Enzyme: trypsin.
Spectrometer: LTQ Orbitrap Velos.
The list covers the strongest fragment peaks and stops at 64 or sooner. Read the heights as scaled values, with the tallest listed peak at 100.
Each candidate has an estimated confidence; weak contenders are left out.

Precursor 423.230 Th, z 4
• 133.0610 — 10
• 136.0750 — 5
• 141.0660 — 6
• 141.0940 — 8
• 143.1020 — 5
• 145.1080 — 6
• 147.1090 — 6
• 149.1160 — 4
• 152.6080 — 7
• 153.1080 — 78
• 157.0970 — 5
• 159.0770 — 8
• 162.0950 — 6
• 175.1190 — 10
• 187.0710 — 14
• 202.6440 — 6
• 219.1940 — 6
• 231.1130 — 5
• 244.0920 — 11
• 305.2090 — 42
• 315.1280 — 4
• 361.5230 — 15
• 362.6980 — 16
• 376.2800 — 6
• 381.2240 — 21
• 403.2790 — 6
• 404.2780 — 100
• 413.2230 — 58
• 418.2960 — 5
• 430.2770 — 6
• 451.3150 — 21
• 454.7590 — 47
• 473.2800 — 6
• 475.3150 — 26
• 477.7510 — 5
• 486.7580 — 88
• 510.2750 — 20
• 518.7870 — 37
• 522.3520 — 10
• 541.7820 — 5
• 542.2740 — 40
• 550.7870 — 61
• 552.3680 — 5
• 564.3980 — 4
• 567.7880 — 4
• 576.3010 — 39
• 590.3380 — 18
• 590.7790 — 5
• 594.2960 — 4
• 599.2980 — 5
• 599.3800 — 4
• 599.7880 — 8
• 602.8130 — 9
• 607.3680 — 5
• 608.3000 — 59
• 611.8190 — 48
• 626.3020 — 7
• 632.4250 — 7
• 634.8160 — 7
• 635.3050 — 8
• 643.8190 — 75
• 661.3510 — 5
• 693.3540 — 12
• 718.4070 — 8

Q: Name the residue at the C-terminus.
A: Arginine, written R.

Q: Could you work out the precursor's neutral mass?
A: That works out to 1688.891 Da: (m/z − 1.00728) × 4.

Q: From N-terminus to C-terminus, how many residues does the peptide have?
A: Peptide length = 11 residues.

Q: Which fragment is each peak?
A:
175.1190	y1
362.6980	y5(2+)
413.2230	y6(2+)
486.7580	y7(2+)
550.7870	y8(2+)
608.3000	y9(2+)
643.8190	y10(2+)
404.2780	b1
475.3150	b2
718.4070	b4
381.2240	y6-64(2+)
454.7590	y7-64(2+)
477.7510	y7-18(2+)
518.7870	y8-64(2+)
541.7820	y8-18(2+)
542.2740	y8-17(2+)
576.3010	y9-64(2+)
599.2980	y9-18(2+)
599.7880	y9-17(2+)
611.8190	y10-64(2+)
634.8160	y10-18(2+)
635.3050	y10-17(2+)
159.0770	int AD-28
187.0710	int AD
244.0920	int DQ
315.1280	int ADQ

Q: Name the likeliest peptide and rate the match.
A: (+304.21)-VADQFTVM(+15.99)FRR
Match probability: 99%
Lower-ranked matches: nothing close